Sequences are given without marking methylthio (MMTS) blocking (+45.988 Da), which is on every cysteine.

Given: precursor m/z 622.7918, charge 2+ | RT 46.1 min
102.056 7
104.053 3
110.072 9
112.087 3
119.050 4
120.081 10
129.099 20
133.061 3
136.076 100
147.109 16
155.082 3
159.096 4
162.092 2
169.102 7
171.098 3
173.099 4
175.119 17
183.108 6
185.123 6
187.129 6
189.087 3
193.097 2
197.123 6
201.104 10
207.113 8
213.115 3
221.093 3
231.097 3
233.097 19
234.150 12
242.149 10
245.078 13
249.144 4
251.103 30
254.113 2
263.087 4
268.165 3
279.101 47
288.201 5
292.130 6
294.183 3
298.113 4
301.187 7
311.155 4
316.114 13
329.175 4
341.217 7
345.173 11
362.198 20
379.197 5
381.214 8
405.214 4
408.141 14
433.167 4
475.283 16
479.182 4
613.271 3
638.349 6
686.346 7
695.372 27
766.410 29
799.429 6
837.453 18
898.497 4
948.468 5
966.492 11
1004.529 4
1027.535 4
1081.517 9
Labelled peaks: {"136.076": "Imm-Y", "279.101": "b2", "251.103": "a2", "766.410": "y7", "695.372": "y6", "362.198": "y3", "837.453": "y8", "475.283": "y4", "408.141": "b3", "245.078": "internal DE", "316.114": "internal DEA", "966.492": "y9", "345.173": "y3-NH3", "242.149": "internal IQ", "1081.517": "y10", "102.056": "Imm-E", "292.130": "internal AGY", "638.349": "y5", "948.468": "y9-H2O", "405.214": "internal YIQ", "479.182": "b4", "221.093": "internal GY", "193.097": "internal GY-CO"}
Assignment: YDEAAGYIQSK [99%]
PTMs: none | Cleavages seen: 8 of 10 | Protein: Guanine nucleotide-binding protein G(i) subunit alpha-2 (GNAI2, P50147) | Protein's organism: Gallus gallus | Order not shown by the fragments: Q9-K11

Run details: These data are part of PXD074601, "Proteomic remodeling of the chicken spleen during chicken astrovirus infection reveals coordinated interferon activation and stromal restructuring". The sample under study is from Gallus gallus. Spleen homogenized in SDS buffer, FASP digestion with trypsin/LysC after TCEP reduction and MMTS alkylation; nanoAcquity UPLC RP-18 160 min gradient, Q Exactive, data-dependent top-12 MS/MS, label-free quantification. The sample: strain: specific-pathogen-free White Leghorn; material: spleen; time: 4 days post-infection. Cleaved with trypsin. Instrument | Q Exactive.